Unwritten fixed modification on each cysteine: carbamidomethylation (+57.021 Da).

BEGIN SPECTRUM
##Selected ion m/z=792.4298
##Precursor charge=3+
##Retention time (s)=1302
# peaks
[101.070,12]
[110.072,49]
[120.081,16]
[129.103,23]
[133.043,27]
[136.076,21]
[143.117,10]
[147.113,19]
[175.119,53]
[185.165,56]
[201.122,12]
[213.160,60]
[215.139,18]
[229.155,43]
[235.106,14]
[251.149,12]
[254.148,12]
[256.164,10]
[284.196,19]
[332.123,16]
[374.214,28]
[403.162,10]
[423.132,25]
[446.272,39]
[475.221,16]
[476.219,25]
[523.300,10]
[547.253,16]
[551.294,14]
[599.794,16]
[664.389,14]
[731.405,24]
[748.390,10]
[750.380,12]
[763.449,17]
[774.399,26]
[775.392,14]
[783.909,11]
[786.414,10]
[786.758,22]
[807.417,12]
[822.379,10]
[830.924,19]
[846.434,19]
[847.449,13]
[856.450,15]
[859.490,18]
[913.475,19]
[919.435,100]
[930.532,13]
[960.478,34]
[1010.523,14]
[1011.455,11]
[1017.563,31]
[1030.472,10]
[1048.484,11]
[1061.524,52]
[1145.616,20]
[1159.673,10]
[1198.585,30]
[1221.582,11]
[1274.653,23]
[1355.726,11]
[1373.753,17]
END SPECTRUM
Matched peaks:
| m/z | ion |
|---|---|
| 175.119 | y1 |
| 1061.524 | y10 |
| 110.072 | immonium H |
| 446.272 | y4 |
| 960.478 | y9 |
| 1198.585 | y11 |
| 731.405 | y7 |
| 786.758 | precursor-NH3+++ |
| 846.434 | y8 |
| 763.449 | b8 |
| 599.794 | y11++ |
| 856.450 | y16++ |
| 551.294 | b6 |
| 847.449 | y16-H2O++ |
| 750.380 | y14++ |
| 1159.673 | b12-H2O |
| 256.164 | b3 |
| 523.300 | a6 |
Peptide: AALTGHLVLSTLHTNDAVDSALR (0.99)
Modified residues: none | Chemical formula: C102H171N31O34 | Precursor mass error: +3.0 ppm | Backbone bonds with an ion: 12 of 22 | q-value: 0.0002 | Protein's organism: Vibrio cholerae

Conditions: Sample organism: Vibrio cholerae O1 biovar El Tor str. N16961. Sample details: strain: N16961; material: membrane fraction; fraction: gel band 10. Digestion of the proteins employed trypsin. The data come from Orbitrap Fusion Lumos.